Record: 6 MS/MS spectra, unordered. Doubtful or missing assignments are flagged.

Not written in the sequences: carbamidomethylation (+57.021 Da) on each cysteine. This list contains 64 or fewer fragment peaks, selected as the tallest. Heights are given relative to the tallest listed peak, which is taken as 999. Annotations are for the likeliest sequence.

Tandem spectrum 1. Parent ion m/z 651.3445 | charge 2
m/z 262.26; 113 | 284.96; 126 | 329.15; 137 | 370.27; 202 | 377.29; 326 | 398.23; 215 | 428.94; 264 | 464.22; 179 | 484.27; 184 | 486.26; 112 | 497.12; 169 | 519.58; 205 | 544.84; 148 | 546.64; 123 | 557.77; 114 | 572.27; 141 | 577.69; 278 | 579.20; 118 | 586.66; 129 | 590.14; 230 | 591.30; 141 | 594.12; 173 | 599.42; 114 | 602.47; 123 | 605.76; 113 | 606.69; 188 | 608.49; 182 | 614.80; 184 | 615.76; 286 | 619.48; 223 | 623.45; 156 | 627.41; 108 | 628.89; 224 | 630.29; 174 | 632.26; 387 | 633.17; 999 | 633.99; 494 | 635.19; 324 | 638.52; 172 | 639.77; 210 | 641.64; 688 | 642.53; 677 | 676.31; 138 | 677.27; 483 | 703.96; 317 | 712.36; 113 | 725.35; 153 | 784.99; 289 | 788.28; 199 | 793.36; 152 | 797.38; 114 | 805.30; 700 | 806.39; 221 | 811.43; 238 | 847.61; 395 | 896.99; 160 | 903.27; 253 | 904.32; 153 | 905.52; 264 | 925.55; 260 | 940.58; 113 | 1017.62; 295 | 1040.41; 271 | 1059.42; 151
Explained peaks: y2 (262.26); y3 (377.29); y5 (590.14); y6 (677.27); y7 (805.30); y9 (1017.62); b3 (284.96); b4 (398.23); b5 (497.12); b7 (712.36); b9 (925.55); b10 (1040.41); y5-H2O (572.27); y7-NH3 (788.28); a4 (370.27); y7 13C (806.39)
Candidate peptides:
  VGQIVQSNVN[Deamidated]SR | 95%

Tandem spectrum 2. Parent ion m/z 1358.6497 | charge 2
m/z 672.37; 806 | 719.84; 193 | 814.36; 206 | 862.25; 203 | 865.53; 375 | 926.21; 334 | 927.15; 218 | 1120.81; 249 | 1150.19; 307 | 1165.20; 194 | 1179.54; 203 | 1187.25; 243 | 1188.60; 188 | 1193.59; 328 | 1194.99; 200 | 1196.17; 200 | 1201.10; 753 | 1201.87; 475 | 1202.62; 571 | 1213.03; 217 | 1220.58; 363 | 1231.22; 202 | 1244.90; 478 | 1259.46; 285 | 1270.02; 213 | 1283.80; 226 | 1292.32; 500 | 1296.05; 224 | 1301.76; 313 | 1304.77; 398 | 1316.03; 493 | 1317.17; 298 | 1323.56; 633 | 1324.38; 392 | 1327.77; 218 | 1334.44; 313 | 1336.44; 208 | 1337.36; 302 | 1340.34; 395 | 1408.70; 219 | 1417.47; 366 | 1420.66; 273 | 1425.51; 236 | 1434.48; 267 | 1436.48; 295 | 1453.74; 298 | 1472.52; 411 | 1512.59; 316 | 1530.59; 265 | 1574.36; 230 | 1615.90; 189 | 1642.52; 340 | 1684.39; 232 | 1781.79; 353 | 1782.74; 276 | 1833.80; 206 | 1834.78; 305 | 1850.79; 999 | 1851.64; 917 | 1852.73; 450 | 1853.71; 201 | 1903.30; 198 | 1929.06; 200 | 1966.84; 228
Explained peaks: y6 (672.37); y12++ (719.84); y16 (1850.79); y16++ (926.21); y22++ (1301.76); b7 (865.53); b15 (1781.79); b16 (1929.06); y10-NH3 (1179.54); y12-H2O (1420.66); y16-NH3 (1833.80); b11-H2O (1259.46); b15 13C (1782.74); y16 13C (1851.64)
Candidate peptides:
  LYIQTMDPADENKFDFDPLDVTK at M+1 | 85%

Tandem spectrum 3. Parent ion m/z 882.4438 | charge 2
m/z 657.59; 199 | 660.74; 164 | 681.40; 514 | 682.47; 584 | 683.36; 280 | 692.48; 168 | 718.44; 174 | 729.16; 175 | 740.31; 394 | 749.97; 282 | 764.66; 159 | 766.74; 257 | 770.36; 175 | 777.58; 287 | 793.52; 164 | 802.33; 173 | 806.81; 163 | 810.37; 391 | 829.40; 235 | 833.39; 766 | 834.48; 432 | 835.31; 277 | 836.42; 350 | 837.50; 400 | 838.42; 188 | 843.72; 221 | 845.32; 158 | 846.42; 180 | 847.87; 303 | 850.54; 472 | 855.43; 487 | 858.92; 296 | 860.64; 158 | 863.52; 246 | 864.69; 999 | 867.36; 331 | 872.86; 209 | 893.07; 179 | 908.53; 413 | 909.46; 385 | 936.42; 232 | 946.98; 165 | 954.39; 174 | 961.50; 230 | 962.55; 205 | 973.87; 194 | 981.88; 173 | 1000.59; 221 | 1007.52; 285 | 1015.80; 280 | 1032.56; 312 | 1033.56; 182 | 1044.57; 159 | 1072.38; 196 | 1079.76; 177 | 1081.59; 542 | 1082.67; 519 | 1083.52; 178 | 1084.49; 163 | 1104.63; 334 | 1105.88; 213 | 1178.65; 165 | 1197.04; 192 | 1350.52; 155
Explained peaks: y7 (833.39); y8 (961.50); y9 (1032.56); b7 (802.33); precursor-H2O++ (872.86); y7 13C (834.48); y9 13C (1033.56)
Candidate peptides:
  FSFYDAAKPIYTSPR at M+1 | 40%

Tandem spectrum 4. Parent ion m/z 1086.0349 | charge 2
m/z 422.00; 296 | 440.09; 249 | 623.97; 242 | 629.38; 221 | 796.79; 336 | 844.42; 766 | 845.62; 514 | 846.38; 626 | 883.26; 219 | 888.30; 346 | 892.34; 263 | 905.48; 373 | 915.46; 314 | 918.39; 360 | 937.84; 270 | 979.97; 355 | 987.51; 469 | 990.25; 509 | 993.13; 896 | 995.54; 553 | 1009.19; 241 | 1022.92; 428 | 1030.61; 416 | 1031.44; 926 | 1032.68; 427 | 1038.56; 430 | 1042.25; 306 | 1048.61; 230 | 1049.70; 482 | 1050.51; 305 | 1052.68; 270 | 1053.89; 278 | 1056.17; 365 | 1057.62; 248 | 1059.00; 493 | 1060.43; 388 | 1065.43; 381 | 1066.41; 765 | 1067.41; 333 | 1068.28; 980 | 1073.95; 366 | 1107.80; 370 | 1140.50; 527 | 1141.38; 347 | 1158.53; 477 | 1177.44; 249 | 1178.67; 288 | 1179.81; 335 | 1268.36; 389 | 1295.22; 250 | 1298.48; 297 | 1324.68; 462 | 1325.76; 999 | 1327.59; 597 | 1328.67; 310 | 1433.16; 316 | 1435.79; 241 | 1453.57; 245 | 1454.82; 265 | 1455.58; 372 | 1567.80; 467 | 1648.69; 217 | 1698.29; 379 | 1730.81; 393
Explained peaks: y8 (844.42); y9 (915.46); y10 (1030.61); y11 (1177.44); y12 (1324.68); y13 (1453.57); b3 (440.09); b10 (1325.76); y13-H2O (1435.79); b3-H2O (422.00); y8 13C (845.62)
Candidate peptides:
  YFEYLEFFDAPSGPVFLK at M+2 | 90%

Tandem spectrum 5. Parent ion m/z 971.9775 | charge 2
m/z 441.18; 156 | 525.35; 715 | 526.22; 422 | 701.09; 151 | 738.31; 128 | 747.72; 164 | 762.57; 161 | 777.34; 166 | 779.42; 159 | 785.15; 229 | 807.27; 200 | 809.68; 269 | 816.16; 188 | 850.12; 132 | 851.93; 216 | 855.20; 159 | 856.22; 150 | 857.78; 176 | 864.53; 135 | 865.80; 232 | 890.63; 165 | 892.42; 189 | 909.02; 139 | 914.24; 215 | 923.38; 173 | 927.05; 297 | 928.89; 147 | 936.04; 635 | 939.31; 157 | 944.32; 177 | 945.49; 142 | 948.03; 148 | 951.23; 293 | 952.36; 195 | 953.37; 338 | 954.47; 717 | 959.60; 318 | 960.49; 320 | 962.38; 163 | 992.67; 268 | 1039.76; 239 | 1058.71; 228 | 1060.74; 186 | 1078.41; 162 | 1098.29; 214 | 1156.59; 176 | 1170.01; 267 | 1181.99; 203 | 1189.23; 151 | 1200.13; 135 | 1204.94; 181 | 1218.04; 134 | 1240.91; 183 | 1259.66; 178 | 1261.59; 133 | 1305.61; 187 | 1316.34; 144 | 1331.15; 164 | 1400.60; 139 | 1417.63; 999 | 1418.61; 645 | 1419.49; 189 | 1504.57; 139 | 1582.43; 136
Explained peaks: y5 (525.35); y11 (1039.76); b7 (816.16); b14 (1417.63); precursor-H2O++ (962.38); b14 13C (1418.61)
Candidate peptides:
  LPEVDDFSPSGTGDPPLAK at M+1 | 30%

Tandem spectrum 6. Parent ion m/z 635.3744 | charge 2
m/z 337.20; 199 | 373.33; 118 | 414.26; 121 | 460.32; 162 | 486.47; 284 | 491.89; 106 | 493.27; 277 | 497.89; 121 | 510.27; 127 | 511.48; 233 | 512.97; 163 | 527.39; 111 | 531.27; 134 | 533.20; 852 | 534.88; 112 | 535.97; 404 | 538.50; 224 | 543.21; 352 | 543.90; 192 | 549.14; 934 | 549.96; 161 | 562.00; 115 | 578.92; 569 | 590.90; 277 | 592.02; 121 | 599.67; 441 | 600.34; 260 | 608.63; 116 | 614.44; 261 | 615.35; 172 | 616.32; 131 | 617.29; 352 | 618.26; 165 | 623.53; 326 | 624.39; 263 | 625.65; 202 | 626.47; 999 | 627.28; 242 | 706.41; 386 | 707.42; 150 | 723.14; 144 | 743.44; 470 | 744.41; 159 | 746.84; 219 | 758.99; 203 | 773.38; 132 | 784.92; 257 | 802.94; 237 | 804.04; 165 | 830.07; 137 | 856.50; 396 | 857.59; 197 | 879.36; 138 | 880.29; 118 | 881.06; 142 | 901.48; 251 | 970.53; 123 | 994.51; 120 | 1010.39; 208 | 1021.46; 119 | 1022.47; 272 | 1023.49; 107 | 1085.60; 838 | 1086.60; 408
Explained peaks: y3 (373.33); y4 (486.47); y5 (614.44); y6 (743.44); y7 (856.50); y8 (970.53); y9 (1085.60); y9++ (543.21); y10++ (578.92); b4 (414.26); b5 (527.39); b5-NH3 (510.27); b8-H2O (879.36); precursor-H2O++ (626.47); y6 13C (744.41); y7 13C (857.59); y9 13C (1086.60)
Candidate peptides:
  LAN[Deamidated]NLEQLILK | 85%
  LANN[Deamidated]LEQLILK | 15%
The peaks do not settle the modification site.

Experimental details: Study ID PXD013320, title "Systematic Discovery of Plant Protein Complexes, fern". This sample is of Ceratopteris richardii origin. Cleaved with trypsin. Instrument = Orbitrap Fusion. MS2 resolution: low (0.5 m/z tolerance).